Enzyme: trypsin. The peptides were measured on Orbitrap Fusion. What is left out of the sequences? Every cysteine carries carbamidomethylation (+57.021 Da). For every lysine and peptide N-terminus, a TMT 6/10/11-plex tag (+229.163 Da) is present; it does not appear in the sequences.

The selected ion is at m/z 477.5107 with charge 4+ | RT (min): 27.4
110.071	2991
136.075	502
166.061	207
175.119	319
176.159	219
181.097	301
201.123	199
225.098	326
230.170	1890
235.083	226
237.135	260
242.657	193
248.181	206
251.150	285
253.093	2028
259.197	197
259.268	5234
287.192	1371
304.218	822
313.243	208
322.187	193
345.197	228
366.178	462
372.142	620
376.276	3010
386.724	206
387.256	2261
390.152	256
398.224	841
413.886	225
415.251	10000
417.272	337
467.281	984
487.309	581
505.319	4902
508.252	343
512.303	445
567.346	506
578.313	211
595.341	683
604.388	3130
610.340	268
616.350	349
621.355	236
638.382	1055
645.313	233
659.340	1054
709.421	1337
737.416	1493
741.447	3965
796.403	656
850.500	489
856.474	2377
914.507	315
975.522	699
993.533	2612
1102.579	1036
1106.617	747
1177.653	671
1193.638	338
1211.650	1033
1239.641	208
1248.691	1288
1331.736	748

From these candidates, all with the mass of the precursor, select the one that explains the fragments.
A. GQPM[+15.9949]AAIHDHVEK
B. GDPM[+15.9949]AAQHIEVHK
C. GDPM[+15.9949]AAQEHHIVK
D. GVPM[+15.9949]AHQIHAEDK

A (GQPM[+15.9949]AAIHDHVEK). The b and y ions that match come to 13 for A, 3 for B, 2 for C and 2 for D.

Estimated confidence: confident, 99%
Matched peaks:
| m/z | ion |
|---|---|
| 376.28 | y1 |
| 505.32 | y2 |
| 604.39 | y3 |
| 741.45 | y4 |
| 856.47 | y5 |
| 993.53 | y6 |
| 1106.62 | y7 |
| 1177.65 | y8 |
| 1248.69 | y9 |
| 287.19 | b1 |
| 415.25 | b2 |
| 512.30 | b3 |
| 659.34 | b4 |
| 487.31 | y2-H2O |
| 975.52 | y6-H2O |
| 1331.74 | y10-CH4SO |
| 398.22 | b2-NH3 |
| 595.34 | b4-CH4SO |
| 737.42 | b6-CH4SO |
| 850.50 | b7-CH4SO |
| 1102.58 | b9-CH4SO |
| 1239.64 | b10-CH4SO |
| 259.20 | a1 |
| 387.26 | a2 |
| 225.10 | internal-HD-CO |
| 237.14 | internal-HV |
| 251.15 | internal-IH |
| 253.09 | internal-HD |
| 322.19 | internal-AIH |
| 366.18 | internal-IHD |
| 390.15 | internal-HDH |
| 110.07 | imm. H |
| 230.17 | whole tag |